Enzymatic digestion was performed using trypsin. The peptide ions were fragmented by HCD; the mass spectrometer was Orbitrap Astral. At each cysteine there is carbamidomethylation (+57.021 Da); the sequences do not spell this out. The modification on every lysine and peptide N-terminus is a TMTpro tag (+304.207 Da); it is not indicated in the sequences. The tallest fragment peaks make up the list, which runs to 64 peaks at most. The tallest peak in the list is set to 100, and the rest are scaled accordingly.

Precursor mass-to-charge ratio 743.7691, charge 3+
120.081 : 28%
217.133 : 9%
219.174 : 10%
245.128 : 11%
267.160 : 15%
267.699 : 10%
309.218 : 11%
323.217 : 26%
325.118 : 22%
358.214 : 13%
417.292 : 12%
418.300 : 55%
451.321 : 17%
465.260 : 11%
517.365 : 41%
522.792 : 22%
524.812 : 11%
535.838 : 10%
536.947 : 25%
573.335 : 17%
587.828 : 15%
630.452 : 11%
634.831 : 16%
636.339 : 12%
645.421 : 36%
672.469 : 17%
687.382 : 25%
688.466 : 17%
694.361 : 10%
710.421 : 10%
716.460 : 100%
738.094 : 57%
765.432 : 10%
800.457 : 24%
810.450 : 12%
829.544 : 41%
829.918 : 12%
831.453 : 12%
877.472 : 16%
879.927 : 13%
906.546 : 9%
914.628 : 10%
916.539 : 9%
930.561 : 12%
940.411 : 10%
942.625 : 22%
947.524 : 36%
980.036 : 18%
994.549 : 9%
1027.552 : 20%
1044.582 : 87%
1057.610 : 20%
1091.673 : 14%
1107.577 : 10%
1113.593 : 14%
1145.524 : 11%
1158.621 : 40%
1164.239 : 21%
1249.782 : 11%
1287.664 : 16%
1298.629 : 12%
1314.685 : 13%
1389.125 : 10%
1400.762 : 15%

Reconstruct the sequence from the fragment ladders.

Charge 3+ and m/z 743.7691 put the neutral mass of the precursor at 2228.285 Da.

y series from the C-terminal end, starting value H2O + H+ (19.018):
y ion 573.335: +554.317 = an unassigned stretch
y ion 687.382: +114.047 = N
y ion 800.457: +113.075 = L/I
y ion 947.524: +147.067 = F
y ion 1044.582: +97.058 = P
y ion 1158.621: +114.039 = N
y ion 1287.664: +129.043 = E
y ion 1400.762: +113.098 = L/I
Remainder from the last y ion to MH+: 828.53 = an unassigned stretch

Here is the b series, read from the N-terminus and starting from a proton (1.007):
b1 418.300: +417.293 = L/I with the terminal +304.21
b2 517.365: +99.065 = V
b3 645.421: +128.056 = Q
b4 716.460: +71.039 = A
b5 829.544: +113.084 = L/I
b6 942.625: +113.081 = L/I

Putting the steps together: LVQALLENPFLN<554.317>. This is not a full sequence. L stands for leucine or isoleucine, which have the same mass.

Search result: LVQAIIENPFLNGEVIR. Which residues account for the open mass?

554.317 Da is GEVIR, whose residues add up to 554.318.
The whole peptide comes to 2228.285 Da, against 2228.285 measured.

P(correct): 0.99
Identified fragments: {"y5": 573.335, "y6": 687.382, "y7": 800.457, "y8": 947.524, "y9": 1044.582, "y9^2": 522.792, "y10": 1158.621, "y11": 1287.664, "y12": 1400.762, "b1": 418.300, "b2": 517.365, "b3": 645.421, "b4": 716.460, "b5": 829.544, "b6": 942.625, "y8-18^2": 465.260, "y9-17": 1027.552, "a4": 688.466, "a6": 914.628, "precursor-17^3": 738.094, "int PF-28": 217.133, "int PF": 245.128, "int PFL": 358.214, "immonium F": 120.081}